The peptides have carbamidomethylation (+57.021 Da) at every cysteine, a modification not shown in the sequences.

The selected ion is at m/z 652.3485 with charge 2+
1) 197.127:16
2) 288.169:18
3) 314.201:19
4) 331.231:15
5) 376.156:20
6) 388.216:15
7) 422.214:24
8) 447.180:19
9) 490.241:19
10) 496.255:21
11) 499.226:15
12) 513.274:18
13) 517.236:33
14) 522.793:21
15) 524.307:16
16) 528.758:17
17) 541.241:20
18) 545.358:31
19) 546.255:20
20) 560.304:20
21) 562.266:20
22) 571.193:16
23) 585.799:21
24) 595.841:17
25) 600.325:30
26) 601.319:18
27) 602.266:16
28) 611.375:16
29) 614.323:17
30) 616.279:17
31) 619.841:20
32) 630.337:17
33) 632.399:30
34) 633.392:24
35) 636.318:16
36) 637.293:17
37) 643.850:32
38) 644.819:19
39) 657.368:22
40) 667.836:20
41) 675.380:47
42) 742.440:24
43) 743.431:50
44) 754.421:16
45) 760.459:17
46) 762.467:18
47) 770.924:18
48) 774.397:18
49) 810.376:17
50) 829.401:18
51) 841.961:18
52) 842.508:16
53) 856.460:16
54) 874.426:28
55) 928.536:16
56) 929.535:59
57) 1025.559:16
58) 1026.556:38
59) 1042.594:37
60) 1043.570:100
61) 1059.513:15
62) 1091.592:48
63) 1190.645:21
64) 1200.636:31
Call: NFNS[Dehydrated]VQSITLAK 85%
PTMs: dehydration on S4; Molecular formula: C58H94N16O18; Share of listed intensity explained: 23%; Source protein: Quinol:cytochrome c oxidoreductase iron-sulfur protein (SAMN05444388_101280, A0A1M5G6W1); Protein positions: 672-683; Residues whose order the peaks leave open: N1-F2, S4-V5, I8-T9, L10-K12
Assignments: 314.201: y3-NH3, 331.231: y3, 376.156: b3, 513.274: y10-NH3^2+, 545.358: y5, 632.399: y6, 643.850: precursor-NH3^2+, 742.440: y7-H2O, 743.431: y7-NH3, 760.459: y7, 842.508: y8-NH3, 928.536: y9, 1025.559: y10-NH3, 1042.594: y10

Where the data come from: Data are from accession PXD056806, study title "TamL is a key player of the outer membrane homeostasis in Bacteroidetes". Sample: Flavobacterium johnsoniae. Experimental condition: medium: CYE medium. The digesting enzyme was trypsin. These spectra were measured on timsTOF Pro.